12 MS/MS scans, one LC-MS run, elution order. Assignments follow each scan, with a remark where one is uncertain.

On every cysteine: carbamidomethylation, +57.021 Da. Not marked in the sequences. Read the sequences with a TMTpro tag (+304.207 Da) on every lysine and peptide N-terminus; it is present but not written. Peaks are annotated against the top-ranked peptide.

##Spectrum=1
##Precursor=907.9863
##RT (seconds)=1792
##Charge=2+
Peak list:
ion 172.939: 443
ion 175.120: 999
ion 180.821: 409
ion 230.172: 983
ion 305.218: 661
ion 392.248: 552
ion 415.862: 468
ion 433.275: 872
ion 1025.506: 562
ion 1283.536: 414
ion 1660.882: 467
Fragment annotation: -
Ranking: unknown
Precursor neutral mass: 1813.958 Da

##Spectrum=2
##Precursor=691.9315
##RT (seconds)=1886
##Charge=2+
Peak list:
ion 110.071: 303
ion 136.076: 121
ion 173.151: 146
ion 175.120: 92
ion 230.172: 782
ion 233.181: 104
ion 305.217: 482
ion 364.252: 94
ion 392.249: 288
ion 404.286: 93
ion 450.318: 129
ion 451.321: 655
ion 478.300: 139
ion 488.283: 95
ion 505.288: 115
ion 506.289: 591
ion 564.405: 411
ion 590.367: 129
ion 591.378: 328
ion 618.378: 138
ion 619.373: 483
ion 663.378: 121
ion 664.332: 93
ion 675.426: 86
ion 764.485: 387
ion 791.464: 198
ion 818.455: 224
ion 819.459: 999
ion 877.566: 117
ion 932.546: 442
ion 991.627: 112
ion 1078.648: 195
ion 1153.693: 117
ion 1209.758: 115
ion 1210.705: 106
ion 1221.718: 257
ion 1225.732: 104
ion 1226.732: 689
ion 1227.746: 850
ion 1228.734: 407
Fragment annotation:
- y1, 451.321
- y2, 564.405
- y4, 764.485
- y5, 877.566
- y6, 991.627
- b1, 392.249
- b2, 506.289
- b3, 619.373
- b5, 819.459
- b6, 932.546
- y3-H2O, 675.426
- b2-H2O, 488.283
- a1, 364.252
- a2, 478.300
- a3, 591.378
- a5, 791.464
- intact tag, 305.217
Ranking:
- SNIAEIK, uncertain, 55%
- SNIAELK, outside chance, 10%
Precursor neutral mass: 1381.848 Da

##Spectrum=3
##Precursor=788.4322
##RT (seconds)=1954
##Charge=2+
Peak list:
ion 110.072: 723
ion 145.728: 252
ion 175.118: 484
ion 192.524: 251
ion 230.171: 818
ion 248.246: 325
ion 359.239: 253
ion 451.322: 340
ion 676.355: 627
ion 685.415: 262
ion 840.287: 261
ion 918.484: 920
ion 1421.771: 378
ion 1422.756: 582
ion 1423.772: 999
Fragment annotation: -
Ranking: no reliable match
Precursor neutral mass: 1574.850 Da

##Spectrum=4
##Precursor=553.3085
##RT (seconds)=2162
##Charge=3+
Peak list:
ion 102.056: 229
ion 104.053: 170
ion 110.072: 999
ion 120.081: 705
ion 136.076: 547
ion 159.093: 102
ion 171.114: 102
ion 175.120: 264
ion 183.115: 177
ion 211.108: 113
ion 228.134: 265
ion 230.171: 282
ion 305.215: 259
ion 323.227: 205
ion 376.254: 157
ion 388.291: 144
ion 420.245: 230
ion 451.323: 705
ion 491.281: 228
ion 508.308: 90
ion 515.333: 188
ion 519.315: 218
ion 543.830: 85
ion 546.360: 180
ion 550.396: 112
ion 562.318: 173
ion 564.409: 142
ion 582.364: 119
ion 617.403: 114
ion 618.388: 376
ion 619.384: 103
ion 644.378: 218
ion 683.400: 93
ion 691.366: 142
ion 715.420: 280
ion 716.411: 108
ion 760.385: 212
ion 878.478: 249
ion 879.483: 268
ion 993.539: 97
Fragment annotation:
- y1, 451.323
- y2, 582.364
- b1, 420.245
- b2, 519.315
- b3, 618.388
- b5, 878.478
- Imm-E, 102.056
- Imm-M, 104.053
- intact tag, 305.215
- b5 isotope, 879.483
Ranking:
- DVVMEPTMK, probable, 85%
Formula: C60[13C]14H126N12[15N]4O21S2
Mass error: -2.4 ppm
Intensity explained: 30%
Source protein: RNA cytidine acetyltransferase (Nat10, Q8K224)
Organism: Mus musculus
Precursor neutral mass: 1656.904 Da

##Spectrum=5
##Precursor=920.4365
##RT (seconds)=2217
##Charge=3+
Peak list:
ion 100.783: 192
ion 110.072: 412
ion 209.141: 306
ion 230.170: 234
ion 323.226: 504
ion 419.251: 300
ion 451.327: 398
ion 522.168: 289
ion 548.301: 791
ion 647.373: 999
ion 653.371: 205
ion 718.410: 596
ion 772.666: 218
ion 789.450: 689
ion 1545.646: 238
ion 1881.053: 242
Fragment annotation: -
Ranking: unidentified
Precursor neutral mass: 2758.288 Da

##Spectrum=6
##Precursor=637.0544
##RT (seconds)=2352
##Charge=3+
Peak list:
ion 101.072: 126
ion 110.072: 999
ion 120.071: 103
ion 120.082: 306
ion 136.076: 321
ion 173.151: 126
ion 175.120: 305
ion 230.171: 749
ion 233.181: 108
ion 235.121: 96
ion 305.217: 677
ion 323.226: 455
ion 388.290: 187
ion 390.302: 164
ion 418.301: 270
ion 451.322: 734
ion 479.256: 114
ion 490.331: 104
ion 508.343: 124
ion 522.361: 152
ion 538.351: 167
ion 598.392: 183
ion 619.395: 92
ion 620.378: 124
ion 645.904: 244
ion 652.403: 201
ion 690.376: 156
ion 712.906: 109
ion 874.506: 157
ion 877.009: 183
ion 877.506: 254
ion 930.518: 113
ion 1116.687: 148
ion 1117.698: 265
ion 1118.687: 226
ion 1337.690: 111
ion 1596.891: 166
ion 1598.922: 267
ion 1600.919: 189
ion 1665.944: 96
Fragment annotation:
- y1, 451.322
- y2, 538.351
- y3, 652.403
- y5, 930.518
- b1, 418.301
- b3++, 490.331
- b5-H2O++, 620.378
- a1, 390.302
- Imm-F, 120.082
- intact tag, 305.217
Ranking:
- LKEMFNSK, favoured, 80%
Precursor neutral mass: 1908.141 Da

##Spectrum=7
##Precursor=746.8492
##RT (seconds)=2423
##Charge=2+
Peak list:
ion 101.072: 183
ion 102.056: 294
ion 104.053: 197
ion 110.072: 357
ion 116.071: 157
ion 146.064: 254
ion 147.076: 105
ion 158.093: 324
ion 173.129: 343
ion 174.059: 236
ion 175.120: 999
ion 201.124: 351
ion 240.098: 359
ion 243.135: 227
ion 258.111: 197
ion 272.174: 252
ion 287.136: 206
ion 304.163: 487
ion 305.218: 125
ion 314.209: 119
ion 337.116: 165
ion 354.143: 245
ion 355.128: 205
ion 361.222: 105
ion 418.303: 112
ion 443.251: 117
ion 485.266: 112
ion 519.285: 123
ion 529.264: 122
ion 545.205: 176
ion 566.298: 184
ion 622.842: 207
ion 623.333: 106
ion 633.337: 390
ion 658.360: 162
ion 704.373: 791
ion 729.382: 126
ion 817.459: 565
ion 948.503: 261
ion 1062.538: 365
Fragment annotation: -
Ranking: unassigned
Precursor neutral mass: 1491.684 Da

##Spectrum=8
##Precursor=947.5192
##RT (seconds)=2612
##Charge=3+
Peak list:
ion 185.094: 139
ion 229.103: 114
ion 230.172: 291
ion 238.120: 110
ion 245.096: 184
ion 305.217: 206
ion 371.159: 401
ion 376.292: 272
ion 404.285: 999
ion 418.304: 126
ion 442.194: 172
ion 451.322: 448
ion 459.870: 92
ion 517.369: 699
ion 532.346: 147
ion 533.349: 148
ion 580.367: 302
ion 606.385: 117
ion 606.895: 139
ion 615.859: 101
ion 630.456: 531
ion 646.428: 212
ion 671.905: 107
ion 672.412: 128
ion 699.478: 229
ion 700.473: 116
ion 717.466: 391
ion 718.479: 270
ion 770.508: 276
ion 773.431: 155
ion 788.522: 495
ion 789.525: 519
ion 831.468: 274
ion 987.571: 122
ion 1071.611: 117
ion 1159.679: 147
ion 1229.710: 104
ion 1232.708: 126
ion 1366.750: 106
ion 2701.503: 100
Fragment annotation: -
Ranking: unidentified
Precursor neutral mass: 2839.536 Da

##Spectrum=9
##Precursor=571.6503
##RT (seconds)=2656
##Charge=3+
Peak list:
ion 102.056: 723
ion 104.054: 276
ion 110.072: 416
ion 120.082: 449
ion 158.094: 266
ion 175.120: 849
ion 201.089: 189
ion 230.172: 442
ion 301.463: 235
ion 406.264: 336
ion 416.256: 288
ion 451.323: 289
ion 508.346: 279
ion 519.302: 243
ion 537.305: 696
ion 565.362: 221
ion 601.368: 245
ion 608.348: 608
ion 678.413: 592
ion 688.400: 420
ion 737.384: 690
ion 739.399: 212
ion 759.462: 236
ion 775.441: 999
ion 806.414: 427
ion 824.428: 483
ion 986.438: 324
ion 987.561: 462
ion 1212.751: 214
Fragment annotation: -
Ranking: no confident match
Precursor neutral mass: 1711.929 Da

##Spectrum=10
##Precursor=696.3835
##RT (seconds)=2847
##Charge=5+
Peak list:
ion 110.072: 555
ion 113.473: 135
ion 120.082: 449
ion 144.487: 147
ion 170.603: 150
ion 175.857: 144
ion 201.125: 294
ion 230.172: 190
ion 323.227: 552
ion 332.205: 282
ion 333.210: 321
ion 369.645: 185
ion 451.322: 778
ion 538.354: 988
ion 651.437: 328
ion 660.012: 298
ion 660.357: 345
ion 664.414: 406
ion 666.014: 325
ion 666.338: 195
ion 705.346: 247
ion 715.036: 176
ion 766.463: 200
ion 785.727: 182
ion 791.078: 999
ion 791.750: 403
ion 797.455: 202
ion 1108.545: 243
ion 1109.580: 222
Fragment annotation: -
Ranking: unknown
Precursor neutral mass: 3476.881 Da

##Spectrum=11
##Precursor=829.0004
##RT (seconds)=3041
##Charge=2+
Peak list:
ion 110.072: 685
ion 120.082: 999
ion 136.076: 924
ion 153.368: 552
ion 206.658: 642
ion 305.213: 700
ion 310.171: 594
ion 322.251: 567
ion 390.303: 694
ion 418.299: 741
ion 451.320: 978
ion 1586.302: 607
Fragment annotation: -
Ranking: not identified
Precursor neutral mass: 1655.986 Da

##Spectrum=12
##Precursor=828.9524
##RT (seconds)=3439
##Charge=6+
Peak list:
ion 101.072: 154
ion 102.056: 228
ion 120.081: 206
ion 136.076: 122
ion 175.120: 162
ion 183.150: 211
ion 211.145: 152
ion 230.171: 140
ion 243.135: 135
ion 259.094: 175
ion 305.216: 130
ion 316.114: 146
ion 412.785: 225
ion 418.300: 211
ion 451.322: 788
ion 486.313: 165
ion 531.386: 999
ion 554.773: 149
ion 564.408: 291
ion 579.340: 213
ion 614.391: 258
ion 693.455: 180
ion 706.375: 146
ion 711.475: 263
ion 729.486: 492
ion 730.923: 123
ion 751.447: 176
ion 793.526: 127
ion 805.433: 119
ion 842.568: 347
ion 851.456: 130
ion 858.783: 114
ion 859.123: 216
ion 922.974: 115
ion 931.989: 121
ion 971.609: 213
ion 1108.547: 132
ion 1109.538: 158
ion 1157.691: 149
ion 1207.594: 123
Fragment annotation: -
Ranking: none found
Precursor neutral mass: 4967.671 Da

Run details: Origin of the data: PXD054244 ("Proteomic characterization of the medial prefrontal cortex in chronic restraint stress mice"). The sample comes from Mus musculus. Recorded for this sample: material: medial prefrontal cortex. Digestion protease: trypsin. The measurements were made on Orbitrap Fusion Lumos.